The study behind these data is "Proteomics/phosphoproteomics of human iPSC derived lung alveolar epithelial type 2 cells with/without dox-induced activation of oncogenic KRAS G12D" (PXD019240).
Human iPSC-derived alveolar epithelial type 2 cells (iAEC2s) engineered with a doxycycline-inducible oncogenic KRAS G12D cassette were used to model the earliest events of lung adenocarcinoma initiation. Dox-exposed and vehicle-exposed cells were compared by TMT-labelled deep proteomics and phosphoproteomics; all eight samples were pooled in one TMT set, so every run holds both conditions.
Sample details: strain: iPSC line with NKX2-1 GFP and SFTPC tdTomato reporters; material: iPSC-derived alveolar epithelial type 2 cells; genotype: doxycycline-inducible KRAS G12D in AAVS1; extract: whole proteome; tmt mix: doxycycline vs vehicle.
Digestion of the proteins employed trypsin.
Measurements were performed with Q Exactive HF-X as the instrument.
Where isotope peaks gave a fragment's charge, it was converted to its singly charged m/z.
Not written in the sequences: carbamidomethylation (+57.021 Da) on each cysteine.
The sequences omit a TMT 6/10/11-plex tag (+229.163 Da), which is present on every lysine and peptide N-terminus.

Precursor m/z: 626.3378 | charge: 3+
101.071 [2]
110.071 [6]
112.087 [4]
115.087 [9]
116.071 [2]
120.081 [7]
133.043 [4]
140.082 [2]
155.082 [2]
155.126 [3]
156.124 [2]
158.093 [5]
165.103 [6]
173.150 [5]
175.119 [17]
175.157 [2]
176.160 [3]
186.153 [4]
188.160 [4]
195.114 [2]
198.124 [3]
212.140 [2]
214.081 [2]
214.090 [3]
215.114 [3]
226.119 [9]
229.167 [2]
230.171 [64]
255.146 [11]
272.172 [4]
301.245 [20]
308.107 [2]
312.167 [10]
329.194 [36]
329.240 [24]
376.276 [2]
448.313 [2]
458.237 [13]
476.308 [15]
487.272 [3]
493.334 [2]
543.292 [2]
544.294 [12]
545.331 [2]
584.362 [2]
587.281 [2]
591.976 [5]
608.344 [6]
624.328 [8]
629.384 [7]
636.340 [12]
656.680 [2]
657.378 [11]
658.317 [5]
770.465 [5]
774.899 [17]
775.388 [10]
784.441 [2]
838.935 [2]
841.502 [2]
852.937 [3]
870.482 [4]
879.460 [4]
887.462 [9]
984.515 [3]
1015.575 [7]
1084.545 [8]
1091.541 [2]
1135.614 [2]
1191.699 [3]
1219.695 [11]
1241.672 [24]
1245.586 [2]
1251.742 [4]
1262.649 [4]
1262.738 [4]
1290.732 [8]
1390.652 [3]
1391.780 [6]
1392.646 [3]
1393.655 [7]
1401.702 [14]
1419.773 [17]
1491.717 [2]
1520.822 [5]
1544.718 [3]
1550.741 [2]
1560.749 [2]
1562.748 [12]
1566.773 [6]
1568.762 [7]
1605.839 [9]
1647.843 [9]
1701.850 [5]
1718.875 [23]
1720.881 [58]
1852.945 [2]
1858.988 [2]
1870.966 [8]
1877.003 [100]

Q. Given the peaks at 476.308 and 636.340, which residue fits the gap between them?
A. The residue matching the gap of 160.032 is cysteine (C) with carbamidomethylation, residue mass 160.031.

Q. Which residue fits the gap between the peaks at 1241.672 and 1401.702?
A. For a gap of 160.030, the match is cysteine (C) with carbamidomethylation, with residue mass 160.031.

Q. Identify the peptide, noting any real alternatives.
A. VFCPEKAEEGPR (99%)

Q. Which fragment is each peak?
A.
175.119  y1
272.172  y2
329.194  y3
165.103  y3²⁺
458.237  y4
587.281  y5
658.317  y6
1015.575  y7
1241.672  y9
1401.702  y10
329.240  b1
476.308  b2
636.340  b3
1219.695  b6
1290.732  b7
1419.773  b8
1605.839  b10
158.093  y1-NH3
255.146  y2-NH3
312.167  y3-NH3
301.245  a1
448.313  a2
608.344  a3
1191.699  a6
1262.738  a7
1391.780  a8
1877.003  precursor
584.362  int(PEK)
784.441  int(PEKAE)
112.087  imm R-NH3
120.081  imm F
133.043  imm C(cam)
230.171  intact tag

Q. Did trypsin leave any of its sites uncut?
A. 1 missed: after K6.

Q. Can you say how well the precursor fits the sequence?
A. Calculated m/z: 626.3379; error: -0.2 ppm.

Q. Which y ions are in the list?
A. y1, y2, y3, y4, y5, y6, y7, y9 and y10.

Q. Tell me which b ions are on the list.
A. b1, b2, b3, b6, b7, b8 and b10.